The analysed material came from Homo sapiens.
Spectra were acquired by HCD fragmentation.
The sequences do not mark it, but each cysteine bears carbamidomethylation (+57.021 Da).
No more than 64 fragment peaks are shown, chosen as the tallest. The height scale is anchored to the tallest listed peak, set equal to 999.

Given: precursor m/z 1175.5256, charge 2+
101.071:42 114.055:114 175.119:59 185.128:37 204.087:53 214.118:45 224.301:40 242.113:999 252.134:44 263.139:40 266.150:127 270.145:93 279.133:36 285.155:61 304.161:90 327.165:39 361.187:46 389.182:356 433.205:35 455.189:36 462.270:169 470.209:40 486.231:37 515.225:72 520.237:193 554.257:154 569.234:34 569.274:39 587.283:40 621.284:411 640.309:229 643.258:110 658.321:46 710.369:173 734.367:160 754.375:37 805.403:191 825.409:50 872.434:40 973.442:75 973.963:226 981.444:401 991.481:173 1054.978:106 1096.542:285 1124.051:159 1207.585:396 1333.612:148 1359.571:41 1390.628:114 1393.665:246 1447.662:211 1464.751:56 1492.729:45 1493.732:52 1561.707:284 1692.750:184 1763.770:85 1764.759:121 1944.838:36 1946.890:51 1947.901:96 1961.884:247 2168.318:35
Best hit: (ac)-AQFPTAMNGGPNMWAITSEER
Chance of being right: 90%
Molecular formula: C101H152N28O33S2; Mass error: -6.4 ppm; Intensity explained: 65%; Bond coverage: 18 of 20; Taxon: Homo sapiens; Observed mass: 2349.037 Da; Order not fixed by the main ion series: P11-M13
What each peak is: 101.071 [imm. Q], 114.055 [b1], 175.119 [y1], 185.128 [int AI], 214.118 [a2], 242.113 [b2], 252.134 [int PTA-H2O], 270.145 [int PTA], 304.161 [y2], 361.187 [a3], 389.182 [b3], 433.205 [y3], 486.231 [b4], 515.225 [int PTAMN], 520.237 [y4], 569.274 [b5-H2O], 587.283 [b5], 621.284 [y5], 640.309 [b6-H2O], 658.321 [b6], 734.367 [y6], 805.403 [y7], 981.444 [y18++], 991.481 [y8], 1054.978 [y19++], 1333.612 [y11], 1359.571 [b13], 1390.628 [y12], 1447.662 [y13], 1561.707 [y14], 1692.750 [y15], 1763.770 [y16], 1764.759 [y16 isotope], 1944.838 [y18-NH3], 1961.884 [y18]